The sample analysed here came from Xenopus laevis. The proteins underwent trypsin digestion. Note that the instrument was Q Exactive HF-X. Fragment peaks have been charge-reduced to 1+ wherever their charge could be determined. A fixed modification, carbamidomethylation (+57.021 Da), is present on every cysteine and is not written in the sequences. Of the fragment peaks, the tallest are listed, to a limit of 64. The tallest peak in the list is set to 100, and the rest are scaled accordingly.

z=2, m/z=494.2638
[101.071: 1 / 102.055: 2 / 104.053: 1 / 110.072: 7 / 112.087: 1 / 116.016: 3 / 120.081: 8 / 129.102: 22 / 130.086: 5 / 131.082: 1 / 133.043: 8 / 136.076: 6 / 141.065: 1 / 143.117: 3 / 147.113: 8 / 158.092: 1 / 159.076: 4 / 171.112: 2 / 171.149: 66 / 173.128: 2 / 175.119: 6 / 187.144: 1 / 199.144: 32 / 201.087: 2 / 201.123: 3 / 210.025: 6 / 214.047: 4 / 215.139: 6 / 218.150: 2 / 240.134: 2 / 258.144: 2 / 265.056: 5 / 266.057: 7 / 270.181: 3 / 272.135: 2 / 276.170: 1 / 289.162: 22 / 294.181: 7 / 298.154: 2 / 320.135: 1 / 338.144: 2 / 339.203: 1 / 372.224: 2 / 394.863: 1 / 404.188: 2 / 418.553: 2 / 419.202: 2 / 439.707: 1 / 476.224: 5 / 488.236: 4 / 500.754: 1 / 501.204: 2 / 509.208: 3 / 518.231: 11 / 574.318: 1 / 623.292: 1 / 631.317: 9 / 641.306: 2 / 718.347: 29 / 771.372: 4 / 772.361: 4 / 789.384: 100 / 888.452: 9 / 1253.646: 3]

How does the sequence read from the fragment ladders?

The precursor at m/z 494.2638 with charge 2+ has a neutral mass of 986.513 Da.

y series from the C-terminal end, starting value H2O + H+ (19.018):
y1 175.119: +156.101 = R
y2 289.162: +114.043 = N
y3 404.188: +115.026 = D
y4 518.231: +114.043 = N
y5 631.317: +113.086 = L/I
y6 718.347: +87.030 = S
y7 789.384: +71.037 = A
y8 888.452: +99.068 = V
Last y ion to whole peptide (MH+): 99.07 = V

b fragments, read from the N-terminus, starting with one proton (1.007):
b2 199.144: +198.137 = maybe V + V
b3 270.181: +71.037 = A

VVASLNDNR matches; calculated mass 986.515 Da. Caveat: nothing in these steps tells L from I.

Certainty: 99%
Fragment assignments: 112.09 imm(R-NH3) | 131.08 internal-AS-CO | 141.07 internal-AS-H2O | 143.12 internal-VA-CO | 158.09 y1-NH3+ | 159.08 internal-AS | 171.11 internal-VA | 171.15 a2+ | 173.13 internal-SL-CO | 175.12 y1+ | 199.14 b2+ | 201.12 internal-SL | 240.13 internal-VAS-H2O | 258.14 internal-VAS | 270.18 b3+ | 272.14 y2-NH3+ | 289.16 y2+ | 339.20 b4-H2O+ | 404.19 y3+ | 501.20 y4-NH3+ | 518.23 y4+ | 631.32 y5+ | 718.35 y6+ | 771.37 y7-H2O+ | 772.36 y7-NH3+ | 789.38 y7+ | 888.45 y8+